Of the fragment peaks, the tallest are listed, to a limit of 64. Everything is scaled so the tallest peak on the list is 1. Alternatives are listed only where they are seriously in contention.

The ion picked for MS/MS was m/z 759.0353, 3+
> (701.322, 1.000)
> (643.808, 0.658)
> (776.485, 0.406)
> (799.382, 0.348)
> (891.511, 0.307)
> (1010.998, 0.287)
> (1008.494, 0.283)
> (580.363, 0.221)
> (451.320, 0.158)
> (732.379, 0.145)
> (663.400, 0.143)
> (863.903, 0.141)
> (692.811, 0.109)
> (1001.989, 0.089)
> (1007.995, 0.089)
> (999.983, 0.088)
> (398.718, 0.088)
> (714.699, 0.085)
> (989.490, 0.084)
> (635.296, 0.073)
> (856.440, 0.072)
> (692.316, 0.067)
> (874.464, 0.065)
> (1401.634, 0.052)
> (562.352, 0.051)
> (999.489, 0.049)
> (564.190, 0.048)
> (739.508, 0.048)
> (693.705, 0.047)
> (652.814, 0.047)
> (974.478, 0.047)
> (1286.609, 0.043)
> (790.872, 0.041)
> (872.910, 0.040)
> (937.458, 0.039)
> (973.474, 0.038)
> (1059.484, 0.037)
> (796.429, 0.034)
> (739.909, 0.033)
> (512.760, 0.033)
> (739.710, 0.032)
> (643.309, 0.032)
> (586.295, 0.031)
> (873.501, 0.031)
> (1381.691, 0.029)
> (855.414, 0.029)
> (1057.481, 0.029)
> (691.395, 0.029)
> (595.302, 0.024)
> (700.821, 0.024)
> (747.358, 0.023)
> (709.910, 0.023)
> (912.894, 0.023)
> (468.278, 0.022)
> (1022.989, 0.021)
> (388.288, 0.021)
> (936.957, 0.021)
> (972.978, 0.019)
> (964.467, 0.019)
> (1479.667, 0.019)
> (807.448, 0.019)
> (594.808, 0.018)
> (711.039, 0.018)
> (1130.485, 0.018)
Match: [+304.2071]-YGRDNNFDDIT[+79.9663]EK[+304.2071]
P(correct): 99%
Competing matches: n/a
Modifications: a TMTpro tag on the N-terminus, phosphorylation on T11 and a TMTpro tag on K13
Mass error: +1.1 ppm
Residues the ladder does not order: G2-D4, I10-T11
Explained peaks: 398.718 = b4++, 451.320 = y1, 468.278 = b1, 512.760 = b6++, 562.352 = y2-H2O, 580.363 = y2, 586.295 = b7++, 635.296 = b8-NH3++, 643.808 = b8++, 692.316 = b9-H2O++, 692.811 = b9-NH3++, 701.322 = b9++, 776.485 = y4-H3PO4, 796.429 = b4, 799.382 = b11-H3PO4++, 863.903 = b12-H3PO4++, 874.464 = y4, 891.511 = y5-H3PO4, 912.894 = b12++, 989.490 = y5, 1286.609 = b8, 1381.691 = y9-H3PO4, 1401.634 = b9, 1479.667 = y9

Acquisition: Material from Plasmodium falciparum 3D7 was analysed. Experimental condition: strain: 3D7; material: schizonts; treatment: compound 2 for 2 h then washout for 15 min; extract: phosphopeptides (SMOAC TiO2 and Fe-NTA), high pH reversed-phase fraction; tmt mix: PKG-GFP control, pkg T695A and pkg T695E lines (rapamycin treated), 3 biological x 2 technical replicates; fraction: 4. Digest: trypsin. MS2 spectra: CID, acquired on Orbitrap Eclipse.